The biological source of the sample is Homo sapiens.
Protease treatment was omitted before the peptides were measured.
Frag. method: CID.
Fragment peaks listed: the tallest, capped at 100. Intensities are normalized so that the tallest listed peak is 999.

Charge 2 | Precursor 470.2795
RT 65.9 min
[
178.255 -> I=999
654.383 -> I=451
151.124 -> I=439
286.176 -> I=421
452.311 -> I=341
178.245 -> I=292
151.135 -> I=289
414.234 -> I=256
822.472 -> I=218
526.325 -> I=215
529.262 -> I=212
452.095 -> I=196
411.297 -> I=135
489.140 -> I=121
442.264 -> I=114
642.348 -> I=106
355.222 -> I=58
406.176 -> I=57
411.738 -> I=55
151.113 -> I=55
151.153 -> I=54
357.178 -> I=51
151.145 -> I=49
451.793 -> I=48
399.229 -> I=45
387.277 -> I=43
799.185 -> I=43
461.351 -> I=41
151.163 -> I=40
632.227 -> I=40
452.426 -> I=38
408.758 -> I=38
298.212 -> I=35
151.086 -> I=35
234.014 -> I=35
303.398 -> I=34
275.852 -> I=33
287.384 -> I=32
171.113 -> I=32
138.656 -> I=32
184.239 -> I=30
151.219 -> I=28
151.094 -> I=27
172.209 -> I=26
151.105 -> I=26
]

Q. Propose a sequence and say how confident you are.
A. ALLLDQPAV
Posterior probability: 99%

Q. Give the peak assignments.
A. 171.11 -> y2-18, 286.18 -> y3, 298.21 -> b3, 357.18 -> int(LDQ), 411.30 -> b4, 414.23 -> y4, 526.33 -> b5, 529.26 -> y5, 642.35 -> y6, 654.38 -> b6, 822.47 -> b8

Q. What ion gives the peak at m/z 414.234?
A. That peak, m/z 414.234, is y4: the last 4 residues (QPAV), charge 1+.

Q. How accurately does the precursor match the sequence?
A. Compared with the calculated m/z (470.2791), the error amounts to +0.8 ppm.

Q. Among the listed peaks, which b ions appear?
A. b3, b4, b5, b6 and b8.

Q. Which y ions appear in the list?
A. y3, y4, y5 and y6.